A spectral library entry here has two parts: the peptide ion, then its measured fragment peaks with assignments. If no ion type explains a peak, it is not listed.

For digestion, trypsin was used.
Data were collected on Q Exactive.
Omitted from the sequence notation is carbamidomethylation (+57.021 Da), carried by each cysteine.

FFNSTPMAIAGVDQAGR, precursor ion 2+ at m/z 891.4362
175.1195 = 3 [y1]
202.0827 = 2 [int NS]
262.1186 = 3 [int FN]
267.1502 = 11 [a2]
295.1455 = 9 [b2]
409.1887 = 9 [b3]
413.2200 = 2 [int PMAI]
431.2387 = 8 [y4]
702.3577 = 9 [y7]
773.3957 = 21 [y8]
886.4754 = 10 [y9]
957.5118 = 9 [y10]
1088.5497 = 3 [y11]
1185.6096 = 100 [y12]
1286.6606 = 6 [y13]
1373.6899 = 7 [y14]
1487.7120 = 5 [y15]
Chance of being right: 99%

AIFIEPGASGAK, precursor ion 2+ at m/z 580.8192
86.0973 = 35 [Imm-L/I]
102.0559 = 1 [Imm-E]
120.0815 = 51 [Imm-F]
129.1034 = 2 [y1-H2O]
147.1136 = 2 [y1]
157.1344 = 61 [a2]
185.1295 = 42 [b2]
226.1201 = 2 [int PGA]
233.1659 = 43 [int IF-CO]
243.1330 = 3 [int IE]
261.1610 = 23 [int IF]
275.1724 = 4 [y3]
294.1627 = 4 [y7^2]
313.1521 = 2 [int PGAS]
332.1984 = 28 [b3]
362.2055 = 10 [y4]
370.1757 = 1 [int PGASG]
372.1953 = 3 [int FIE-H2O]
390.2044 = 6 [int FIE]
417.2900 = 2 [a4]
433.2437 = 3 [y5]
441.2121 = 4 [int PGASGA]
445.2830 = 3 [b4]
490.2655 = 6 [y6]
569.3083 = 5 [y7-H2O]
587.3179 = 100 [y7]
698.3500 = 23 [y8-H2O]
716.3611 = 37 [y8]
829.4466 = 24 [y9]
976.5154 = 28 [y10]
Chance of being right: 99%

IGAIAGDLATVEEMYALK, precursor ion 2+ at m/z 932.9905
129.1026 = 9 [y1-H2O]
130.0857 = 4 [y1-NH3]
136.0761 = 9 [Imm-Y]
147.1131 = 9 [y1]
157.1341 = 14 [int AI-CO]
171.1135 = 29 [b2]
185.1289 = 10 [int AI]
214.1554 = 2 [a3]
242.1505 = 100 [b3]
244.0934 = 4 [int AGD]
260.1980 = 7 [y2]
313.1879 = 46 [int GAIA]
327.2398 = 32 [a4]
331.2349 = 10 [y3]
355.2354 = 12 [b4]
357.1779 = 11 [int IAGD]
398.2776 = 8 [a5]
426.2712 = 8 [b5]
494.2968 = 12 [y4]
570.3254 = 2 [a7]
598.3225 = 12 [b7]
625.3405 = 10 [y5]
754.3892 = 9 [y6]
883.4240 = 19 [y7]
982.5001 = 14 [y8]
1083.5438 = 30 [y9]
1154.5826 = 31 [y10]
1267.6696 = 13 [y11]
1382.7015 = 11 [y12]
1439.7125 = 43 [y13]
1492.7366 = 2 [y14-H2O]
1510.7513 = 40 [y14]
1623.8201 = 4 [y15]
Chance of being right: 99%